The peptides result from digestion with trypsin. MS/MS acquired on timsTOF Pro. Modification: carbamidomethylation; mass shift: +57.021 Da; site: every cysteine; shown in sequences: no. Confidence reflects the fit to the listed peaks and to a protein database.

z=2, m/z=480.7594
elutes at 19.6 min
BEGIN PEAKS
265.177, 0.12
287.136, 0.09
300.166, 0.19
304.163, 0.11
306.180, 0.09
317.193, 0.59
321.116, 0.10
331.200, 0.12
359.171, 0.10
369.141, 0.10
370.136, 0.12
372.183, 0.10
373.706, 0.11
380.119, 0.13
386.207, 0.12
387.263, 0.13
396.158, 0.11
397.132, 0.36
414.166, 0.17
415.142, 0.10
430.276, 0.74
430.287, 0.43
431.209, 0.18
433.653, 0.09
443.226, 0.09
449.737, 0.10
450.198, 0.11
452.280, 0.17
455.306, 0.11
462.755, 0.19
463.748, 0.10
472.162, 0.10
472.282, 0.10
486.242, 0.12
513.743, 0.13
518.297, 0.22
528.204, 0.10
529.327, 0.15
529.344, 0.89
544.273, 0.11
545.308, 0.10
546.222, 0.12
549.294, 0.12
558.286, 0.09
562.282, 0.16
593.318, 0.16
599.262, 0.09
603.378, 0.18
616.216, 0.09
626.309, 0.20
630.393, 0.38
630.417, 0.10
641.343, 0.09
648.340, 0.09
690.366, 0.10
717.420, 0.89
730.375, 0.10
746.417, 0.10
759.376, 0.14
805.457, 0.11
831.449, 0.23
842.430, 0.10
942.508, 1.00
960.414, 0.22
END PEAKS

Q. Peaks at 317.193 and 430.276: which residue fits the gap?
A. Peak-to-peak difference 113.083; matches leucine or isoleucine (L/I), residue mass 113.084.

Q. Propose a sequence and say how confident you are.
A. QDSTVLAAR
Probability: 99%
Could also be: none

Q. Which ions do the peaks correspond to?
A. y3 +AAR 317.193; y4 +L 430.276; y5 +V 529.344; y5^2 265.177; y6 +T 630.393; y7 +S 717.420; y3-NH3 300.166; b4-H2O 414.166; b4-NH3 415.142; b6-H2O 626.309

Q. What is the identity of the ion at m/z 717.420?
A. m/z 717.420: y7, the last 7 residues (STVLAAR), charge 1+.

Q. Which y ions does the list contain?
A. y3, y4, y5, y6 and y7.

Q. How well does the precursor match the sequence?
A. By calculation the m/z is 480.7591, which means an error of +0.7 ppm.